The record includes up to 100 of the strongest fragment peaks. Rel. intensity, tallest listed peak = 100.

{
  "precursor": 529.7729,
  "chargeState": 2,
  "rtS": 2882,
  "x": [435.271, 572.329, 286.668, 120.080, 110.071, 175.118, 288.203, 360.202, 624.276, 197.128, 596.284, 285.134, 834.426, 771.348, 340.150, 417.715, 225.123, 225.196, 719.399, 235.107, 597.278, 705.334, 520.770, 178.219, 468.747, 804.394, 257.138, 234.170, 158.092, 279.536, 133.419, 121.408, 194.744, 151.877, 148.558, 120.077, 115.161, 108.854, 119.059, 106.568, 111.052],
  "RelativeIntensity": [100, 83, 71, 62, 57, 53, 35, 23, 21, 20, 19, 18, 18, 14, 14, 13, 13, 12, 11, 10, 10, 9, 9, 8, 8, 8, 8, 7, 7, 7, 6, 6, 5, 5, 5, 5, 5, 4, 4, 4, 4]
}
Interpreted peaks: 175.118 -> y1 +R; 288.203 -> y2 +L; 435.271 -> y3 +F; 572.329 -> y4 +H; 286.668 -> y4(2+); 719.399 -> y5 +F; 360.202 -> y5(2+); 834.426 -> y6 +D; 417.715 -> y6(2+); 225.123 -> b2 +[Gln->pyro-Glu]-QL; 340.150 -> b3 +D; 624.276 -> b5 +FH; 771.348 -> b6 +F; 158.092 -> y1-NH3; 197.128 -> a2; 596.284 -> a5; 520.770 -> precursor-H2O(2+); 257.138 -> internal FH-CO; 285.134 -> internal FH; 110.071 -> Imm-H; 120.080 -> Imm-F
Candidate peptides: {"[Gln->pyro-Glu]-QLDFHFLR": "99%"}
Modified residues: cyclisation to pyroglutamate on the N-terminus
Molecular formula: C51H71N13O12
Theoretical neutral mass: 1057.5345 Da
Precursor mass error: -3.1 ppm
Cleavages seen: 6 of 7
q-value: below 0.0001
Species: Flavobacterium johnsoniae
Order not shown by the fragments: Q1-L2

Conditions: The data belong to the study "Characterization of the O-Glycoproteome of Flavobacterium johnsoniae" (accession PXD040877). Biological source: Flavobacterium johnsoniae UW101. Recorded for this sample: strain: UW101; extract: SDS-PAGE gel bands, trypsin digest. Digest: trypsin. Tandem mass spectra were obtained on Orbitrap Fusion Lumos.